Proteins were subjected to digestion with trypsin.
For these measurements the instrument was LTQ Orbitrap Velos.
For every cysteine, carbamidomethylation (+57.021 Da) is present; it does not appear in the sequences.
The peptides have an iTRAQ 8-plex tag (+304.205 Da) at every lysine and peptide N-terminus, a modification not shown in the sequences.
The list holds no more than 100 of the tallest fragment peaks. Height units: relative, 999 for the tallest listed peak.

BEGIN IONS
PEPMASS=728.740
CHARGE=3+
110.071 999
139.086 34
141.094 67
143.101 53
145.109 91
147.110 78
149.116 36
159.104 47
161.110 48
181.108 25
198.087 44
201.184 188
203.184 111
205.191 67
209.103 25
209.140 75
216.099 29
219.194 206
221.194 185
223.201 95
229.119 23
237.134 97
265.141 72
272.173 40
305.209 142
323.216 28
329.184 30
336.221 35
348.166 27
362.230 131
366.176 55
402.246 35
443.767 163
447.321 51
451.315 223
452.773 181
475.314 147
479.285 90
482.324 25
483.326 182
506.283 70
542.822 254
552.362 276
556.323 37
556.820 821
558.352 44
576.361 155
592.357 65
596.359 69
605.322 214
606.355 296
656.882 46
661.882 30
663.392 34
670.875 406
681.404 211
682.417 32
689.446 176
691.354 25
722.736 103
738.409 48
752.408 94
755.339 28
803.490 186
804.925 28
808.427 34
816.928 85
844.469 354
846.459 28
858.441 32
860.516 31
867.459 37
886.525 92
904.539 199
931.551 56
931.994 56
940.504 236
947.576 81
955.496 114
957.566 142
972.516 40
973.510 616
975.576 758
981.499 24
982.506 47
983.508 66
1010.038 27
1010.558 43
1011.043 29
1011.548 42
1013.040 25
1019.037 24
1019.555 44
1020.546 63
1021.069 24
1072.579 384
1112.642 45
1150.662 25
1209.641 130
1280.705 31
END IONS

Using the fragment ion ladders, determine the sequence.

Neutral precursor mass: 2183.198 Da, from m/z 728.740 at charge 3+.

y series, read from the C-terminus, beginning at water plus a proton (19.018):
y1 451.315: +432.297 = K(+304.21)
y2 552.362: +101.047 = T
y3 681.404: +129.042 = E
y4 844.469: +163.065 = Y
y5 973.510: +129.041 = E
y6 1072.579: +99.069 = V
y7 1209.641: +137.062 = H
Whole peptide (MH+) minus the last y ion: 974.56 = residues not identified by this step

The b series goes from the N-terminus, and its starting value is a proton (1.007):
b1 362.230: +361.223 = G with the terminal +304.21
b2 475.314: +113.084 = L/I
b3 576.361: +101.047 = T
b4 689.446: +113.085 = L/I
b5 803.490: +114.044 = N
b6 904.539: +101.049 = T
b7 975.576: +71.037 = A
b8 1112.642: +137.066 = H

Peptide: GITINTAHVEYETK | calculated mass: 2183.205 Da. The mass differences alone cannot distinguish L from I.

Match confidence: high, 99%
Annotated peaks:
immonium H 110.07
internal AH-28 181.11
internal NT-18 198.09
internal AH 209.10
internal HV-28 209.14
internal NT 216.10
internal VE 229.12
internal HV 237.13
cleaved tag 305.21
internal HVE-18 348.17
b1 362.23
internal HVE 366.18
a2 447.32
y1 451.32
b2 475.31
y2 552.36
b8^2 556.82
b3-18 558.35
b3 576.36
y7^2 605.32
b9^2 606.36
y3-18 663.39
b10^2 670.88
y3 681.40
b4 689.45
parent-18^3 722.74
b11^2 752.41
b5 803.49
y11^2 804.93
b12^2 816.93
y4 844.47
b13-18^2 858.44
b13^2 867.46
b6-18 886.53
b6 904.54
a7 947.58
y5-18 955.50
b7-18 957.57
y5 973.51
b7 975.58
y6 1072.58
b8 1112.64
y7 1209.64